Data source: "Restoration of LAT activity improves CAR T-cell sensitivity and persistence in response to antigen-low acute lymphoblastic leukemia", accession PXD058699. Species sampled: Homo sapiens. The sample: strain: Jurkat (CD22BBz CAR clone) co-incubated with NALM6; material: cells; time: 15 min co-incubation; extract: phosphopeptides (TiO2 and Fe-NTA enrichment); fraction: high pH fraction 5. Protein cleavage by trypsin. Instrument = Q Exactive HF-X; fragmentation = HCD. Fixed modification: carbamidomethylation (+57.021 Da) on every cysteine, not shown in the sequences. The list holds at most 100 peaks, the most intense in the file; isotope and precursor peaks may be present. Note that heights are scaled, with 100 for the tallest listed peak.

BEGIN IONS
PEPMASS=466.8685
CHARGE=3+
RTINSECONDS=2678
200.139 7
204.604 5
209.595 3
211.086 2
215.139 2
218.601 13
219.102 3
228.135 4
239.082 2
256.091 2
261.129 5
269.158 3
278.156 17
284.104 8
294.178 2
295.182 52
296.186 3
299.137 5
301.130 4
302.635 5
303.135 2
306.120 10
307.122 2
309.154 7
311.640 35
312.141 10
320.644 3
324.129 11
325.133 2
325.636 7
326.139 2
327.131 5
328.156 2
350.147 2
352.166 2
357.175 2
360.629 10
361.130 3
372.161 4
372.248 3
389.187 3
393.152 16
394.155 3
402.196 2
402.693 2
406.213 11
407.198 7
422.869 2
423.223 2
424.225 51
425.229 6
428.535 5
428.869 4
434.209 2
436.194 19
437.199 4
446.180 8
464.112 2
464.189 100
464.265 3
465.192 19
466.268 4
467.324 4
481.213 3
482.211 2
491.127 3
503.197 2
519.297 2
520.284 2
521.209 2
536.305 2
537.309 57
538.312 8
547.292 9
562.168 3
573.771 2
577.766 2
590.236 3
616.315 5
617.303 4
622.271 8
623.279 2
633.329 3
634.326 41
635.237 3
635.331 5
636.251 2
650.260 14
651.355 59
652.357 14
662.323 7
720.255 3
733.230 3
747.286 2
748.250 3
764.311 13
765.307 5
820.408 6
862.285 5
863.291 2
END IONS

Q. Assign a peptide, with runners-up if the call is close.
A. HGES[Phospho]AWNLENR[Label:13C(6)]
Probability: 0.99

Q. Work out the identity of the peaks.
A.
y2+	295.18
y3+	424.23
y4+	537.31
y4++	269.16
y5+	651.36
b3+	324.13
b4+	491.13
b5+	562.17
b6+	748.25
b7+	862.29
y2-NH3+	278.16
y3-H2O+	406.21
y3-NH3+	407.20
y4-H2O+	519.30
y4-NH3+	520.28
y5-H2O+	633.33
y5-NH3+	634.33
y6-NH3+	820.41
y10-H2O++	622.27
b3-H2O+	306.12
b4-H3PO4+	393.15
b5-H3PO4+	464.19
b6-H3PO4+	650.26
b6-H3PO4++	325.64
b7-H3PO4+	764.31
a6+	720.26
parent-H3PO4+++	434.21
internal-NL-CO	200.14
internal-NL	228.14
internal-WN	301.13
internal-NLE	357.18
y2+ M+1	296.19
b3-H2O+ M+1	307.12
b3+ M+1	325.13
b6-H3PO4++ M+1	326.14
b4-H3PO4+ M+1	394.16
y3+ M+1	425.23
b5-H3PO4+ M+1	465.19
y4+ M+1	538.31
y5-NH3+ M+1	635.33
y5+ M+1	652.36
b7+ M+1	863.29

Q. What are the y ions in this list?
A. y2, y3, y4 and y5.

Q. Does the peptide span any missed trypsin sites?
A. None were missed.

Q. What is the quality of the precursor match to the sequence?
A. A theoretical m/z of 466.8680 puts the error at +1.1 ppm.